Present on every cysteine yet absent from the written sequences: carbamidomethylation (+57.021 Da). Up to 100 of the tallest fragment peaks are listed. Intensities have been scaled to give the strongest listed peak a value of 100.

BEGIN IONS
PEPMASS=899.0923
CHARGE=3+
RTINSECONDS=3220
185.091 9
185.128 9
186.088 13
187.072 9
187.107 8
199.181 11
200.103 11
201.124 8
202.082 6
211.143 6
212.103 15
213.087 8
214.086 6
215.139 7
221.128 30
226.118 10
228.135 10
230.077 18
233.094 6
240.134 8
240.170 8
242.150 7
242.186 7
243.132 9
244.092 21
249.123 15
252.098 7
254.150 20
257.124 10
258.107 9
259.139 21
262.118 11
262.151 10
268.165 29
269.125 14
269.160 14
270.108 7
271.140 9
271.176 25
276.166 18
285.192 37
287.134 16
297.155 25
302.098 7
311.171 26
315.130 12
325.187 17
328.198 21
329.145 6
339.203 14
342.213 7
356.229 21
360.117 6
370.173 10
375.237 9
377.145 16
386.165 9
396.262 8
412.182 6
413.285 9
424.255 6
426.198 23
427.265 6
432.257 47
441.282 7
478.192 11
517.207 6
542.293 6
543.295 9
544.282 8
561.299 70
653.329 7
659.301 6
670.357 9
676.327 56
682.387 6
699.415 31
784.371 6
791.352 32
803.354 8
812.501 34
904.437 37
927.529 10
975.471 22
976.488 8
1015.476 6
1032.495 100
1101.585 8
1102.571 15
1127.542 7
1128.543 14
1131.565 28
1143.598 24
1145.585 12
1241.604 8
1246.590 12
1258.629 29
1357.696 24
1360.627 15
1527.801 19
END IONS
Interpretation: LK(carb)AADQMTGQTFNDVGALDDEGVTR
Confidence: high
Modified residues: carbamylation on K2
Precursor mass error: -0.2 ppm
Observed mass: 2694.255 Da
Residues whose order the peaks leave open: L1-K2, M7-F12, T24-R25
Ions assigned: 276.166 (y(2)); 375.237 (y(3)); 432.257 (y(4)); 561.299 (y(5)); 676.327 (y(6)); 791.352 (y(7)); 904.437 (y(8)); 975.471 (y(9)); 1032.495 (y(10)); 1131.565 (y(11)); 1246.590 (y(12)); 1360.627 (y(13)); 285.192 (b(2)); 356.229 (b(3)); 427.265 (b(4)); 542.293 (b(5)); 670.357 (b(6)); 259.139 (y(2)-NH3); 659.301 (y(6)-NH3); 1015.476 (y(10)-NH3); 268.165 (b(2)-NH3); 339.203 (b(3)-NH3); 653.329 (b(6)-NH3); 784.371 (b(7)-NH3); 185.128 (int AL); 186.088 (int GQ); 187.072 (int AD); 201.124 (int VT); 202.082 (int ND-CO); 221.128 (int TF-CO); 228.135 (int VGA); 230.077 (int ND); 233.094 (int MT); 242.150 (int GAL); 244.092 (int DQ); 249.123 (int TF); 258.107 (int AAD); 262.118 (int FN); 269.125 (int TGQ-H2O); 287.134 (int TGQ); 302.098 (int DEG); 315.130 (int ADQ); 329.145 (int NDV); 377.145 (int FND); 386.165 (int AADQ); 478.192 (int TFND)

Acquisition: Digested with trypsin. The experiment used HCD for fragmentation.